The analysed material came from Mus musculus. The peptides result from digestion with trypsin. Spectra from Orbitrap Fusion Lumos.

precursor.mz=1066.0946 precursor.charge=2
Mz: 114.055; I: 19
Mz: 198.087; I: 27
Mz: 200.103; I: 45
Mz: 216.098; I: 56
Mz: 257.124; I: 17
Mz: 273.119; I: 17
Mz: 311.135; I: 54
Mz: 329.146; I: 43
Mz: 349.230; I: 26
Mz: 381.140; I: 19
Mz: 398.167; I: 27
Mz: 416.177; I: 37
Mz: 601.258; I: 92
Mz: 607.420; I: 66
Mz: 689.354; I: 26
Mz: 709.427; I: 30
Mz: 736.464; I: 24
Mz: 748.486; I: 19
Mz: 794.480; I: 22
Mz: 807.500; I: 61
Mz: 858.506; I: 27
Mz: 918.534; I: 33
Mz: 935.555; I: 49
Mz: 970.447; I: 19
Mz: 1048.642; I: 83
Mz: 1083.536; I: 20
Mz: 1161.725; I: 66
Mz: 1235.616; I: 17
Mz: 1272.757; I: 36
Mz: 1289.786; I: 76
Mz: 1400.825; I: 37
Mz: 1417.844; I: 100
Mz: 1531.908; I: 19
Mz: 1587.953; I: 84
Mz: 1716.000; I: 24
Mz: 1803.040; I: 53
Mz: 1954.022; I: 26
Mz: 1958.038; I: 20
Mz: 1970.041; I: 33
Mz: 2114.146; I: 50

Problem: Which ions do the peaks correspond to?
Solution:
b1: 114.055
int. SQ-H2O: 198.087
int. QA: 200.103
int. SQ: 216.098
int. QQ: 257.124
int. SQG: 273.119
b3-H2O: 311.135
b3: 329.146
b4-H2O: 398.167
b4: 416.177
b6: 601.258
y2: 607.420
y9^2: 709.427
y3: 736.464
y11^2: 794.480
y4: 807.500
y12^2: 858.506
y5-NH3: 918.534
y5: 935.555
y6: 1048.642
b10: 1083.536
y7: 1161.725
y8-NH3: 1272.757
y8: 1289.786
y9-NH3: 1400.825
y9: 1417.844
y11: 1587.953
y12: 1716.000
y13: 1803.040

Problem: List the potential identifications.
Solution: (ac)-ASQSQGIQQLLQAEK(tmtpro)R
Confidence: 0.99

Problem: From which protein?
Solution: V-type proton ATPase subunit G 1 (Atp6v1g1, Q9CR51), residues 2 to 17.

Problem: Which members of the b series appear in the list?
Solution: b1, b3, b4, b6 and b10.